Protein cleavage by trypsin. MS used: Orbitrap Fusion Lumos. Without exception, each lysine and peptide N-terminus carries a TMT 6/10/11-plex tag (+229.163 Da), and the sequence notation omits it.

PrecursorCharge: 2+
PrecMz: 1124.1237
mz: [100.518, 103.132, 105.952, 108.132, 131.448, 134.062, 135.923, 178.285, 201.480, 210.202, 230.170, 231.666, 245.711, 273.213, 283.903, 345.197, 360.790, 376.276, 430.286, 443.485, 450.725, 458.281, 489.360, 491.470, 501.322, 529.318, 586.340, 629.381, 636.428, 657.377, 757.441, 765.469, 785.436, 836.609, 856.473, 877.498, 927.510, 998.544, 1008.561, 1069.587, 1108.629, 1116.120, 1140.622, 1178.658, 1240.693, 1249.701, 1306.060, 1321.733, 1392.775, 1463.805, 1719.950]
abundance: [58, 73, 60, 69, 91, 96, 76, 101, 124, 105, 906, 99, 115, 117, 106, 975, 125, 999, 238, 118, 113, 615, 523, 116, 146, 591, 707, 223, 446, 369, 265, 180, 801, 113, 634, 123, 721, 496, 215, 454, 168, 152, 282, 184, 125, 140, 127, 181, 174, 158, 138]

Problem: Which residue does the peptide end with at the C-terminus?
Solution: K, lysine.

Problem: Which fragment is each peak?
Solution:
230.170: cleaved tag
345.197: b1
376.276: y1
430.286: a2
458.281: b2
489.360: y2
501.322: a3
529.318: b3
586.340: b4
629.381: a5
636.428: y3
657.377: b5
757.441: a6
765.469: y4
785.436: b6
856.473: b7
927.510: b8
998.544: b9
1008.561: y6
1069.587: b10
1140.622: b11
1178.658: y8
1249.701: y9

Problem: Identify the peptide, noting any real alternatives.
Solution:
- DLAGAQAAAAAVNEEFLK - confident

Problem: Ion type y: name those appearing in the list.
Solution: y1, y2, y3, y4, y6, y8 and y9.

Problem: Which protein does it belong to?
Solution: Desmoglein 3 (DSG2, A0A8C0SF49), residues 766 to 783.

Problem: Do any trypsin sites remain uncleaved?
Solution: Zero missed sites.